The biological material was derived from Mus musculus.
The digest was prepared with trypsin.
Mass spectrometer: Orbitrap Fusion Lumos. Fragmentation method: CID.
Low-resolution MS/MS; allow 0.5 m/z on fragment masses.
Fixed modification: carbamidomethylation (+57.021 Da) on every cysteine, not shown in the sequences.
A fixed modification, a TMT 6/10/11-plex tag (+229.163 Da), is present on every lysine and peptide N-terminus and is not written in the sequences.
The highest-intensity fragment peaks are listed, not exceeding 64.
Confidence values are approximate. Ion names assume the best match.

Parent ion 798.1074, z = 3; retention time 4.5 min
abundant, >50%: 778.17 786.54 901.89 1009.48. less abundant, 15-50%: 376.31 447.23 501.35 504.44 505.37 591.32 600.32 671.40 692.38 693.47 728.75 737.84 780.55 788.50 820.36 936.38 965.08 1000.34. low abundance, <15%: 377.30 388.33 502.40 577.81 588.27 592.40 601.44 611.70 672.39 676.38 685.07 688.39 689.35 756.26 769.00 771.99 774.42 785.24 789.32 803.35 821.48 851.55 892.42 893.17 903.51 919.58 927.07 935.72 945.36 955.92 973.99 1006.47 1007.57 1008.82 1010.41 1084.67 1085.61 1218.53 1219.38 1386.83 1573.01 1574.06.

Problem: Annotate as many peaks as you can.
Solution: 376.31 = y1+, 447.23 = y2+, 504.44 = y3+, 591.32 = y4+, 692.38 = y5+, 820.36 = y6+, 919.58 = y7+, 1006.47 = y8+, 611.70 = y10++, 388.33 = b2+, 501.35 = b3+, 600.32 = b4+, 671.40 = b5+, 1084.67 = b9+, 1386.83 = b12+, 737.84 = b13++, 1573.01 = b14+, 786.54 = b14++, 901.89 = b16++, 945.36 = b17++, 973.99 = b18++, 1009.48 = b19++, 803.35 = y6-NH3+, 788.50 = y14-H2O++, 685.07 = b12-H2O++, 778.17 = b14-H2O++, 892.42 = b16-H2O++, 377.30 = y1+ isotope, 502.40 = b3+ isotope, 505.37 = y3+ isotope, 592.40 = y4+ isotope, 601.44 = b4+ isotope, 672.39 = b5+ isotope, 1007.57 = y8+ isotope, 1574.06 = b14+ isotope

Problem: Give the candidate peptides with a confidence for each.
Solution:
#1 ASLVAQPSTSSQSVQTSGAK 99%

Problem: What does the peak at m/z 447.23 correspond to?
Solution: Ion: y2+. m/z: 447.23. Corresponds to the last 2 residues (AK), charge 1+.